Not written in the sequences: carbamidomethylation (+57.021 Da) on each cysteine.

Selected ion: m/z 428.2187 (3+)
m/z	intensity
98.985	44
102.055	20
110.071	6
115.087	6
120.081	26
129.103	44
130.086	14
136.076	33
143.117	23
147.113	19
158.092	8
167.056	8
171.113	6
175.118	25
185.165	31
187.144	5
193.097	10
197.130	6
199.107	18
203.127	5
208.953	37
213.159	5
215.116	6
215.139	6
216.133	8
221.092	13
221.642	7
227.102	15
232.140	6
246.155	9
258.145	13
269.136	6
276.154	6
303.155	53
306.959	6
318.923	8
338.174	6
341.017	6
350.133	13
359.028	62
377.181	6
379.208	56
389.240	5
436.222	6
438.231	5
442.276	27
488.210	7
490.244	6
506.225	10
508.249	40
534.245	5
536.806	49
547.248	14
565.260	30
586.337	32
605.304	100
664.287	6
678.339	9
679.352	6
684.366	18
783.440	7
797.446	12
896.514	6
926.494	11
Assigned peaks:
mz,ion
175.118,y1 +R
232.140,y2 +G
379.208,y3 +F
508.249,y4 +E
605.304,y5 +P
303.155,y5^2
216.133,b2 +SK
436.222,b4 +GY
565.260,b5 +E
678.339,b6 +I
158.092,y1-17
215.116,y2-17
490.244,y4-18
199.107,b2-17
547.248,b5-18
350.133,internal GYE
102.055,Imm-E
120.081,Imm-F
136.076,Imm-Y
Call: SKGYEIPEFGR - 99%
Formula: C58H87N15O18; Calculated mass: 1281.6354 Da; Share of listed intensity explained: 43%; Cleavages seen: 8 of 10; Taxon: Bacillus atrophaeus; Neutral mass: 1281.634 Da; Order not fixed by the main ion series: S1-K2, G3-Y4

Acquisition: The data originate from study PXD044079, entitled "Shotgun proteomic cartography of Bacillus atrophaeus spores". The sample was taken from Bacillus atrophaeus ATCC 9372. Sample details: strain: ATCC 9372; material: spores; extract: SDS-PAGE single band, trypsin digest. The proteins underwent trypsin digestion. The experiment used Q Exactive HF as its mass spectrometer.